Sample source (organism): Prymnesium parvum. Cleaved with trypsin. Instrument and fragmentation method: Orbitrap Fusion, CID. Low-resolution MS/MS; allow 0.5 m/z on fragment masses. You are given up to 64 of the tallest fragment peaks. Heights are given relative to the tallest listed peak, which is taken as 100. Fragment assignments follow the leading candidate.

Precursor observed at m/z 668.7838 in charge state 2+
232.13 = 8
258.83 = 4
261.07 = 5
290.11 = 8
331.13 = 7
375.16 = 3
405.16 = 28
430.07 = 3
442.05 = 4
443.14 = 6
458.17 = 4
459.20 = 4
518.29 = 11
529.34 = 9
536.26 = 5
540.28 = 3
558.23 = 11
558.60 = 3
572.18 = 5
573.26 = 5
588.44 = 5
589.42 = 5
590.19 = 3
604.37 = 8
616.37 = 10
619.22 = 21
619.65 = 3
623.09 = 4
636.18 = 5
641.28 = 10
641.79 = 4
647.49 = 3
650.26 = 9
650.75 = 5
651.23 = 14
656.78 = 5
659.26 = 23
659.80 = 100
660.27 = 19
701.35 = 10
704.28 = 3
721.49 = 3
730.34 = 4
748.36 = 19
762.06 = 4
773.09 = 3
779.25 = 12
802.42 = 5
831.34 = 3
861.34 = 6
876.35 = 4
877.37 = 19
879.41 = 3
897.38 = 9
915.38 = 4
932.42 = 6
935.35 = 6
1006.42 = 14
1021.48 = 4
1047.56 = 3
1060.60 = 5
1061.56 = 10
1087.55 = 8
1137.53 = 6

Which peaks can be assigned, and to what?
659.80 is parent-H2O²⁺, 405.16 is y3, 619.22 is y5, 748.36 is y6, 877.37 is y7, 1006.42 is y8, 518.29 is y4, 290.11 is y2, 331.13 is b3, 932.42 is b8, 443.14 is b4-NH3, 1137.53 is y9, 572.18 is b5-NH3, 730.34 is y6-H2O, 915.38 is b8-NH3, 1047.56 is b9

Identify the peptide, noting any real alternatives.
QAMEEETIDDR
Confidence in the match: 99%
Alternatives: none

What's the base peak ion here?
m/z 659.80: parent-H2O²⁺, the whole peptide after loss of water.